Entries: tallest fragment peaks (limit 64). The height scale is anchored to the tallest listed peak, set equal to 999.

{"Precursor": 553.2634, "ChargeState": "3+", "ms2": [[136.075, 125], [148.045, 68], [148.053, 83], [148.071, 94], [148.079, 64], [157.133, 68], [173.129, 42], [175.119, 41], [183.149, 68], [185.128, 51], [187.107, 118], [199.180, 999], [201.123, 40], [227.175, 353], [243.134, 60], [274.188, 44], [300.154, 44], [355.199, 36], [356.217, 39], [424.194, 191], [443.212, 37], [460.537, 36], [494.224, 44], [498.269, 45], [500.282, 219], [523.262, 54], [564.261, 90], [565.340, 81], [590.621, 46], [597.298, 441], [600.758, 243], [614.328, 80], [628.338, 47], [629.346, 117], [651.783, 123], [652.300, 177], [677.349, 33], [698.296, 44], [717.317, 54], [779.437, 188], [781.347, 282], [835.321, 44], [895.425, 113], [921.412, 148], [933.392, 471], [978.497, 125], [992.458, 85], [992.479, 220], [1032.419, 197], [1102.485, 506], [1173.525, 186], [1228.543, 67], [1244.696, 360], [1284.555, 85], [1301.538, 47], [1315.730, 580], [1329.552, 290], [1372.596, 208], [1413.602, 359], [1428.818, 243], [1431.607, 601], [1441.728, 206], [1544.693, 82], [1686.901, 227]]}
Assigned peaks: -
Best candidate: none found
Neutral mass: 1656.768 Da

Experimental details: Species of origin: Mus musculus. Sample conditions: material: CD4+ effector T cells; extract: Strep-Tactin affinity purification of PD-1 complexes. Cleavage enzyme: trypsin. Instrument = Orbitrap Fusion Lumos. Fragment peaks have been charge-reduced to 1+ wherever their charge could be determined.